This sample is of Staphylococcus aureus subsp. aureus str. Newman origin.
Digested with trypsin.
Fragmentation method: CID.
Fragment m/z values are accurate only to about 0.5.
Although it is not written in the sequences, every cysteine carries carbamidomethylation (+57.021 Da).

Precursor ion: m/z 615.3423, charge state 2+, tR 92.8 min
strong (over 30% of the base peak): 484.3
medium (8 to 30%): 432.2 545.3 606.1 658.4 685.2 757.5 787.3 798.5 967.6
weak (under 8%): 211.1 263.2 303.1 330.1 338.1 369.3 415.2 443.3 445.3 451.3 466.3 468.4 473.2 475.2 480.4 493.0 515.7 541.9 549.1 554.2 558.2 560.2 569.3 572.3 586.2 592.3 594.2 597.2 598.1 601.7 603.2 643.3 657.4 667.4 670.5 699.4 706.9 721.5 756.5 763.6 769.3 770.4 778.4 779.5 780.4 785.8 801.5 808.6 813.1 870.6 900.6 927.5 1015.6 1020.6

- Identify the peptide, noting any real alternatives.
  VDDLELLEKR
Chance of being right: 99%

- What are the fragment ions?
  303.1 y2+, 330.1 b3+, 432.2 y3+, 545.3 y4+, 572.3 b5+, 606.1 precursor-H2O++, 658.4 y5+, 667.4 b6-H2O+, 685.2 b6+, 787.3 y6+, 798.5 b7+, 900.6 y7+, 927.5 b8+, 1015.6 y8+

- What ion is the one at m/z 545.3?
  It is y4+ at m/z 545.3: the last 4 residues (LEKR), charge 1+.

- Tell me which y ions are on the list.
  y2, y3, y4, y5, y6, y7 and y8.